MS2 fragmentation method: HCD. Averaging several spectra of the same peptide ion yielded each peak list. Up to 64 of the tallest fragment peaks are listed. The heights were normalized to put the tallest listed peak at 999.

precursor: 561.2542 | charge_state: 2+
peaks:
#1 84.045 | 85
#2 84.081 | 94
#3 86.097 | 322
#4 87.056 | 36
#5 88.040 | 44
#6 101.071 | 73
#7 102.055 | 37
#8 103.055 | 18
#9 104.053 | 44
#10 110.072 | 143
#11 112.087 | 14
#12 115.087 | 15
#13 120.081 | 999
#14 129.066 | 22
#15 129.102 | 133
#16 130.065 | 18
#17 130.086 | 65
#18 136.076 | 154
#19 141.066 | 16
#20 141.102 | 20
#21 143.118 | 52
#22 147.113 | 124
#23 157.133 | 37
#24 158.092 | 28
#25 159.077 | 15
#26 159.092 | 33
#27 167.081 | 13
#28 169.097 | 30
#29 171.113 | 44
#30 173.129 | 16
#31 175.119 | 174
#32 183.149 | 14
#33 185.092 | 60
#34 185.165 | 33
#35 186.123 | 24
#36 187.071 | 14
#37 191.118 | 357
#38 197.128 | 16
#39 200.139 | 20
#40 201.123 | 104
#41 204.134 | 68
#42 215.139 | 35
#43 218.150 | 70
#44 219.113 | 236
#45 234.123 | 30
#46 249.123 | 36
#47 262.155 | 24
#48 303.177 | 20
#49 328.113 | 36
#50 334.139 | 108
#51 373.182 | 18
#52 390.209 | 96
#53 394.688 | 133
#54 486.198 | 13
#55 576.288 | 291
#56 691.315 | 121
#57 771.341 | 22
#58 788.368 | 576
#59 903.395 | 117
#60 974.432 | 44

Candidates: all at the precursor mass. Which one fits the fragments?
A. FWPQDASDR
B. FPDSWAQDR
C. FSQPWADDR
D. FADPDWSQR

D: FADPDWSQR. Count the b and y ions that match: 5 for A, 2 for B, 2 for C and 11 for D.

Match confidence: very strong, 99%
Annotation: y1 (175.119), y2 (303.177), y3 (390.209), y4 (576.288), y5 (691.315), y6 (788.368), y6(2+) (394.688), y7 (903.395), y8 (974.432), b2 (219.113), b3 (334.139), y1-NH3 (158.092), y3-NH3 (373.182), y6-NH3 (771.341), a2 (191.118), internal AD-CO (159.077), internal AD (187.071), internal DPD (328.113), internal PDWS (486.198), imm. Q-NH3 (84.045), imm. D (88.040), imm. Q (101.071), imm. R-NH3 (112.087), imm. F (120.081), imm. W (159.092)